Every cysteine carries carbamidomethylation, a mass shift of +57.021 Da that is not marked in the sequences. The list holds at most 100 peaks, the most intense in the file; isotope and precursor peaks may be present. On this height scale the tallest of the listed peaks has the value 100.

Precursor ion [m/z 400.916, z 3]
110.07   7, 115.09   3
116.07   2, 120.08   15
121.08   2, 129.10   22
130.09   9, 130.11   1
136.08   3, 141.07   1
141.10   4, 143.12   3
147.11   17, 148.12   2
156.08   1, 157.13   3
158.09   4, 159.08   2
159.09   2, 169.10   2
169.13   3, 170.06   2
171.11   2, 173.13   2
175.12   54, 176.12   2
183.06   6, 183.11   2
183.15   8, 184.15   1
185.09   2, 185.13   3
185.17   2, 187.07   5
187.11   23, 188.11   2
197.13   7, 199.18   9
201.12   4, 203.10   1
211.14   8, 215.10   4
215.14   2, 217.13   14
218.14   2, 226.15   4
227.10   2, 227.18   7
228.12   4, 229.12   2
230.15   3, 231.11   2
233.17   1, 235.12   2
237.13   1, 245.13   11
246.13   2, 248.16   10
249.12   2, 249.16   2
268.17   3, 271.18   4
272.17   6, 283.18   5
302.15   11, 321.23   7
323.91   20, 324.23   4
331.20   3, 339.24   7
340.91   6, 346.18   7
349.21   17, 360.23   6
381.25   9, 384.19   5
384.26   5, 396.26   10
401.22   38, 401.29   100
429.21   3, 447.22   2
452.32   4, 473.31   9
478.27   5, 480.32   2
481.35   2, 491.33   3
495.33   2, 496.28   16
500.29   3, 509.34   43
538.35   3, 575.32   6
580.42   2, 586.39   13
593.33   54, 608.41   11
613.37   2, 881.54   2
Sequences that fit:
1. KPLLGVPFTTK: confident
Formula: C58H97N13O14
Share of listed intensity explained: 42%
Bond coverage: 9 of 10
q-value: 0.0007
Protein: Fatty-acid amide hydrolase 2-like (LOC118272043, A0A9R0ELP3)
Residues: 116-126
Organism: Spodoptera frugiperda
Measured neutral mass: 1199.726 Da
Ion assignments:
147.11 → y1
248.16 → y2
349.21 → y3
496.28 → y4
593.33 → y5
226.15 → b2
339.24 → b3
452.32 → b4
509.34 → b5
608.41 → b6
129.10 → y1-H2O
130.09 → y1-NH3
230.15 → y2-H2O
116.07 → y2-NH3++
331.20 → y3-H2O
478.27 → y4-H2O
575.32 → y5-H2O
321.23 → b3-H2O
491.33 → b5-H2O
580.42 → a6
324.23 → int PLL
346.18 → int PFT
381.25 → int PLLG
401.22 → int GVPF
447.22 → int PFTT
480.32 → int PLLGV
120.08 → Imm-F
121.08 → Imm-F iso1
130.11 → y1-H2O iso1
148.12 → y1 iso1
249.16 → y2 iso1

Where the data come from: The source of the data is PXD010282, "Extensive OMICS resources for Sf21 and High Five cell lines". Species listed for the study: Spodoptera frugiperda and Trichoplusia ni. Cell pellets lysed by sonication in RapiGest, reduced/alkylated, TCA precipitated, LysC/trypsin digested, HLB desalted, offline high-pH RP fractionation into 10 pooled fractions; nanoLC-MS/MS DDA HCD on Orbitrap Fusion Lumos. Sample details: strain: Sf21; material: cells; extract: tryptic peptides, high pH reversed-phase prefractionated; method: MaxQuant Andromeda peak list, HCD FTMS. Enzymatic digestion was performed using trypsin. Charge deconvolution was applied to those fragments whose charge was readable.